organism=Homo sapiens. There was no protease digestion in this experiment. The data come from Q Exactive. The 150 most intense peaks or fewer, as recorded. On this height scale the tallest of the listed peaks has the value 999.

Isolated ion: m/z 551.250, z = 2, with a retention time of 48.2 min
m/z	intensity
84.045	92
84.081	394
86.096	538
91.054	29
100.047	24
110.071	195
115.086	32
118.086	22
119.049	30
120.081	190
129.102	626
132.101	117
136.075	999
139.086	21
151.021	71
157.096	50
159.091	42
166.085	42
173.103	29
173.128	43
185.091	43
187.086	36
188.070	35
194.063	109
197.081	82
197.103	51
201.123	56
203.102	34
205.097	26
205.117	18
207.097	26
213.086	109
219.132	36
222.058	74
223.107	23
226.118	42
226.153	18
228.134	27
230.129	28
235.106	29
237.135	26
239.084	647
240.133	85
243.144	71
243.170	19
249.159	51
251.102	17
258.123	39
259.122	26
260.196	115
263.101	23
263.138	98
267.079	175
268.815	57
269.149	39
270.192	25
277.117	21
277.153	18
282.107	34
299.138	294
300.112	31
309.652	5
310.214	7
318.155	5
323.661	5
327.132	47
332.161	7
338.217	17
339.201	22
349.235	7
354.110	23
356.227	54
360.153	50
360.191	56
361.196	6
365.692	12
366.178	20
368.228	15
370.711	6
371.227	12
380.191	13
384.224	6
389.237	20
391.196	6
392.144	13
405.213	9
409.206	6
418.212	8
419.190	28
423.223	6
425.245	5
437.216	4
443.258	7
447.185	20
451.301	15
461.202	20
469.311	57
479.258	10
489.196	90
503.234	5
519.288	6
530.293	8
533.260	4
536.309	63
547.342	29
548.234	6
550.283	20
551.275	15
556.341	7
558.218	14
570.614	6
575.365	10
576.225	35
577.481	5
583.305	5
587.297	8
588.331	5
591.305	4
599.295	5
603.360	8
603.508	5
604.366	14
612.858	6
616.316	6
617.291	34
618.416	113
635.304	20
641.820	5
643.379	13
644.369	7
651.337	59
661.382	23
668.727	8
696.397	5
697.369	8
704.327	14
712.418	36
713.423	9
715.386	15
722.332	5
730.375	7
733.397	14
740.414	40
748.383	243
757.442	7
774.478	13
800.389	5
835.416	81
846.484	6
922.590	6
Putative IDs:
1. CYSPDFEKL (firm)
Calculated mass: 1100.4848 Da; Explained intensity: 53%; Bond coverage: 7 of 8; Protein match: Glutathione S-transferase Mu 4 (GSTM4, Q03013); Position in protein: 115-123; Precursor neutral mass: 1100.485 Da
Annotated peaks: 136.075: Imm-Y, 239.084: a_2, 86.096: Imm-L/I, 84.081: Imm-K-NH3, 748.383: y_6, 120.081: Imm-F, 267.079: b_2, 132.101: y_1, 260.196: y_2, 213.086: internal PD, 84.045: Imm-E-H2O, 489.196: internal PDFE, 835.416: y_7, 536.309: y_4, 651.337: y_5, 360.153: internal PDF, 157.096: internal SP-CO, 185.091: internal SP, 617.291: internal PDFEK, 235.106: internal DF-CO, 354.110: b_3, 223.107: internal YS-CO, 263.101: internal DF, 277.117: internal FE, 447.185: internal SPDF, 389.237: y_3, 243.170: y_2-NH3, 251.102: internal YS, 392.144: internal DFE, 371.227: y_3-H2O, 365.692: y_6-H2O++, 405.213: internal FEK, 418.212: y_7++, 730.375: y_6-H2O, 409.206: y_7-H2O++